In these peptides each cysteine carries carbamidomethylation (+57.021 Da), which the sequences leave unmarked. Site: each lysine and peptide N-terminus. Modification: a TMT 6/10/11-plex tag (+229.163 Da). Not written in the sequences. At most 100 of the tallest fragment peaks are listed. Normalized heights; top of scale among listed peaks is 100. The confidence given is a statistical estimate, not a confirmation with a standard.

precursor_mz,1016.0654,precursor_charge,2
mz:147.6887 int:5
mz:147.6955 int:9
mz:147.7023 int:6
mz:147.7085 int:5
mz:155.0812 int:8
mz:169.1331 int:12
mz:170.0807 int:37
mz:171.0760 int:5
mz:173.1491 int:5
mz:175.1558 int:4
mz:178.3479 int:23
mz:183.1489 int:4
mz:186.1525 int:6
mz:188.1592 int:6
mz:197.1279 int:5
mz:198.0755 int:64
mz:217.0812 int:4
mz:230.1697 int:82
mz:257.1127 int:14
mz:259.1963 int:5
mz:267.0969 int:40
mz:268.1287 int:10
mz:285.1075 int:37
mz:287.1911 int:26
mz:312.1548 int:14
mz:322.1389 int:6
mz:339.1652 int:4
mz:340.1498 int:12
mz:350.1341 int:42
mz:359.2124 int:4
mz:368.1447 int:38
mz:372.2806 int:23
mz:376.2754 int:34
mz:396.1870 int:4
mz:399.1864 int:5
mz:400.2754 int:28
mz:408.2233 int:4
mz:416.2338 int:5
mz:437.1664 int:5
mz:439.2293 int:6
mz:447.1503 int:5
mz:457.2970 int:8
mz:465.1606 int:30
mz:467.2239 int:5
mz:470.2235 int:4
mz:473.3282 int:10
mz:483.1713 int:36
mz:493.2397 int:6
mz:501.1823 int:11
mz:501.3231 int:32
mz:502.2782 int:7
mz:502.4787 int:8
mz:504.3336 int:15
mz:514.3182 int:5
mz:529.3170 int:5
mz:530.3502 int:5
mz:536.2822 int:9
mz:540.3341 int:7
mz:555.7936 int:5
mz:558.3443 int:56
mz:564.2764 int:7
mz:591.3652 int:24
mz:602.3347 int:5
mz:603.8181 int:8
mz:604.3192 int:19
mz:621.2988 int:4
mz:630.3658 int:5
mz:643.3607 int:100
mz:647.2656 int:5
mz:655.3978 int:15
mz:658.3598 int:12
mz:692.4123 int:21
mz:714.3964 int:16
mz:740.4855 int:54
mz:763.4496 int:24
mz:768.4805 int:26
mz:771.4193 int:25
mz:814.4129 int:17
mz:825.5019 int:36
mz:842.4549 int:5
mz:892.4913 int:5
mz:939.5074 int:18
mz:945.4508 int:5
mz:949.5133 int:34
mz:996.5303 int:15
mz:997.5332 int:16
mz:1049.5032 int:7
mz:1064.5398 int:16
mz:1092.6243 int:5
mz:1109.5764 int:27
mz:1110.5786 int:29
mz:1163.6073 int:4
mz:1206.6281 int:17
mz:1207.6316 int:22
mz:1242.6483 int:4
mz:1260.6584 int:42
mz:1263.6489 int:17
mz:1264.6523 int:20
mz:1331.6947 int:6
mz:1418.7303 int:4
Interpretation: GLTGPIGPPGPAGAN[Ammonia-loss]GEK
Confidence in the match: 65%
Fragment assignments: 376.28: y1, 1109.58: y10, 1206.63: y11, 603.82: y11^2, 1263.65: y12, 287.19: b1, 400.28: b2, 501.32: b3, 558.34: b4, 655.40: b5, 768.48: b6, 825.50: b7, 540.33: b4-18, 259.20: a1, 372.28: a2, 473.33: a3, 530.35: a4, 740.49: a6, 230.17: tag ion, 1110.58: y10 isotope, 1207.63: y11 isotope, 1264.65: y12 isotope

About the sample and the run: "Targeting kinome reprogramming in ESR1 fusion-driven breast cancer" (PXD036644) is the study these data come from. The study's record names Homo sapiens and Mus musculus. Cryo-pulverized tumors lysed in 8M urea, LysC/trypsin digested, TMT11 labelled, high-pH RP fractionated (96 to 25 fractions); Fe-NTA phosphopeptide enrichment; Easy-nLC 1200 with Orbitrap Fusion Lumos, HCD. Sample details: material: patient-derived xenograft tumor; clinical group: ER-positive breast cancer; fraction: 04. The peptides come from proteins digested with trypsin. MS/MS fragmentation: HCD.